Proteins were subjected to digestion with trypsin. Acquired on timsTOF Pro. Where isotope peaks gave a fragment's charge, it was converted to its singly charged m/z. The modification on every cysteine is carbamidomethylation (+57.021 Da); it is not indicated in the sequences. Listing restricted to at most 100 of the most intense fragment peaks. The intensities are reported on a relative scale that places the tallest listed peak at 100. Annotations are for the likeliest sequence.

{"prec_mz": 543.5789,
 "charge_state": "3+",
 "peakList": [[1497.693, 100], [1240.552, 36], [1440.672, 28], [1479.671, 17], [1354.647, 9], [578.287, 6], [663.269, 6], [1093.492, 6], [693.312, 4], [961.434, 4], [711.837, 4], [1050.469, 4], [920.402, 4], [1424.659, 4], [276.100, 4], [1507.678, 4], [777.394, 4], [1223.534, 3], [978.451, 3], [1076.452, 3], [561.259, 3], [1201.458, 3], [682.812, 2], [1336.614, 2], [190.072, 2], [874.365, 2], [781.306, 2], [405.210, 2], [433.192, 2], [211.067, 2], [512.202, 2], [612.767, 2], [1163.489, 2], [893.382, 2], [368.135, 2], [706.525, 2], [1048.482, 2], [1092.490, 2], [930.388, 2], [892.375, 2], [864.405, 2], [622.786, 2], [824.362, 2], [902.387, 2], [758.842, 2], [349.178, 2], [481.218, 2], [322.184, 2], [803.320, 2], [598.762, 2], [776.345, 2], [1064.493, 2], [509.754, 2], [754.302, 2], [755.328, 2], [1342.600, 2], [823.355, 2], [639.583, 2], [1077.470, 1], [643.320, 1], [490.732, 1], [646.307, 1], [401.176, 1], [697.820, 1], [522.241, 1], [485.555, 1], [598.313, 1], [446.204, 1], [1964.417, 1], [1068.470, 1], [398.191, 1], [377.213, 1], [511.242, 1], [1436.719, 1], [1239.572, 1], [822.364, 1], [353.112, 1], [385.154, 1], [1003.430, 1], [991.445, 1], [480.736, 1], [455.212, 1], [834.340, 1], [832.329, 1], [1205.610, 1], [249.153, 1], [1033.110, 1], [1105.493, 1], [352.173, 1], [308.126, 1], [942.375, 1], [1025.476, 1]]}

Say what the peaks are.
y3 349.18
y5 578.29
y6 693.31
y7 822.36
y8 978.45
y9 1093.49
y10 1240.55
y12 1440.67
y13 1497.69
b3 276.10
y5-NH3 561.26
y8-NH3 961.43
y8-H2O^2 480.74
y8-NH3^2 481.22
y9-NH3 1076.45
y10-NH3 1223.53
y11-NH3 1336.61
y12-H2O^2 711.84
y13-H2O 1479.67
int DRE 401.18
int GSIF 405.21

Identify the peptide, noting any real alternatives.
MGSIFDREDQTSSR (firm)

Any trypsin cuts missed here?
Yes; the enzyme missed 1, after R7.

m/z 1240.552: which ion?
Peak m/z 1240.552 -> y10: the last 10 residues (FDREDQTSSR), charge 1+.

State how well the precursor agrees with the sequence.
Calculated m/z 543.5826 implies an error of -6.8 ppm.